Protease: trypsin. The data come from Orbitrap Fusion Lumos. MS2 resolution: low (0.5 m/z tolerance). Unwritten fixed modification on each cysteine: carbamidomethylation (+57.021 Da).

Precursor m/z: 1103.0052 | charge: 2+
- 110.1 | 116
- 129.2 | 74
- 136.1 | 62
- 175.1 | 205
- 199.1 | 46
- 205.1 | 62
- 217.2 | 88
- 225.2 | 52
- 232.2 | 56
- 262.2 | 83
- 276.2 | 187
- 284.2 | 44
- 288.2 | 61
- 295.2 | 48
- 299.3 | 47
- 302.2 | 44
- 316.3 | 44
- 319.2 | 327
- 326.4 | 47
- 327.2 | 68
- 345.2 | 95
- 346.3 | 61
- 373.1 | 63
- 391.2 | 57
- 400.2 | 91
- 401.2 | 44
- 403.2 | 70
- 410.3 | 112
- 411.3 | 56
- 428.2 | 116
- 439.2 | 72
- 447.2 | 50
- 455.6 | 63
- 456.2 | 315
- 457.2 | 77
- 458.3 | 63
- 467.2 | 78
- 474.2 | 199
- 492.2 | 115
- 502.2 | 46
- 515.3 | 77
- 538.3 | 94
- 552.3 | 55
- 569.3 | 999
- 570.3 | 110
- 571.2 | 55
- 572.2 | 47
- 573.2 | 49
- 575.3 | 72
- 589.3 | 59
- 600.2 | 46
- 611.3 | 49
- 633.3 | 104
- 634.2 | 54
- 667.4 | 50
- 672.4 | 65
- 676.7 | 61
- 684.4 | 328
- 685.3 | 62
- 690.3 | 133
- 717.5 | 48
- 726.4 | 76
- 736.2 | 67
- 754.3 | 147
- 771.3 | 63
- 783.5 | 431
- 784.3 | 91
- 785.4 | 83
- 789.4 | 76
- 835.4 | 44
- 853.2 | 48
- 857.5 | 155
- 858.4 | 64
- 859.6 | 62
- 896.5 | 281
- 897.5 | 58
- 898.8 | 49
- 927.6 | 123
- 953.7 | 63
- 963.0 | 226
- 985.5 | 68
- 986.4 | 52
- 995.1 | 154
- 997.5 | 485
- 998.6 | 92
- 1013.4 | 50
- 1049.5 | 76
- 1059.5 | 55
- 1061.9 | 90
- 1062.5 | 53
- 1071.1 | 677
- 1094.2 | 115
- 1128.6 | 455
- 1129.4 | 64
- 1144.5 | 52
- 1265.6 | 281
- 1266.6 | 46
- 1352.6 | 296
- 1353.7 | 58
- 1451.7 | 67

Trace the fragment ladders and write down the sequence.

Converting the precursor at m/z 1103.0052 (2+) to neutral mass gives 2203.996 Da.

From a start of water plus a proton (19.018), the y ions read from the C-terminal end:
y1 175.1: +156.1 = R
y2 262.2: +87.1 = S
y3 319.2: +57.0 = G
y4 456.2: +137.0 = H
y5 569.3: +113.1 = L/I
y6 684.4: +115.1 = D
y7 783.5: +99.1 = V
y8 896.5: +113.0 = L/I
y9 997.5: +101.0 = T
y10 1128.6: +131.1 = M
y11 1265.6: +137.0 = H
y12 1352.6: +87.0 = S
y13 1451.7: +99.1 = V
Difference between MH+ and the last y ion: 753.3 = a stretch that the mass alone does not identify

b series, N-terminal end first, starting from the mass of a proton (1.007):
b2 217.2: +216.2 = a gap that may be D + T, or E + S (this step gives no order)
b3 288.2: +71.0 = A
b4 345.2: +57.0 = G
b5 492.2: +147.0 = tentatively F, or M(+15.99)
b7 754.3: +262.1 = a gap that may be D + F, or D + M(+15.99), or M + M, or V + Y (this step gives no order)
b8 853.2: +98.9 = V

Partial sequence: [216.2]AG[147.0][262.1]VSHMTLVDLHGSR. Any L could be I.

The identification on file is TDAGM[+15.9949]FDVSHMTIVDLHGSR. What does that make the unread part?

The gap of 216.2 is TD, calculated 216.075.
The gap of 147.0 is M[+15.9949], calculated 147.035.
The gap of 262.1 is FD, calculated 262.095.
Total: 2203.999 Da calculated, 2203.996 Da from the precursor.

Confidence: high
Fragment matches: 569.3 is y5, 997.5 is y9, 1128.6 is y10, 783.5 is y7, 684.4 is y6, 319.2 is y3, 456.2 is y4, 1352.6 is y12, 896.5 is y8, 1265.6 is y11, 175.1 is y1, 474.2 is b5-H2O, 857.5 is y15++, 995.1 is y18++, 754.3 is b7, 110.1 is immonium H, 1094.2 is precursor-H2O++, 492.2 is b5, 570.3 is y5 13C, 633.3 is y11++, 345.2 is b4, 998.6 is y9 13C, 784.3 is y7 13C, 217.2 is b2, 262.2 is y2, 457.2 is y4 13C, 1049.5 is a10, 439.2 is y4-NH3, 327.2 is b4-H2O, 1451.7 is y13, 736.2 is b7-H2O, 1129.4 is y10 13C, 685.3 is y6 13C, 288.2 is b3, 897.5 is y8 13C, 1353.7 is y12 13C, 1059.5 is b10-H2O, 552.3 is y5-NH3, 667.4 is y6-NH3, 611.3 is a6, 853.2 is b8, 199.1 is b2-H2O, 1266.6 is y11 13C, 835.4 is b8-H2O, 302.2 is y3-NH3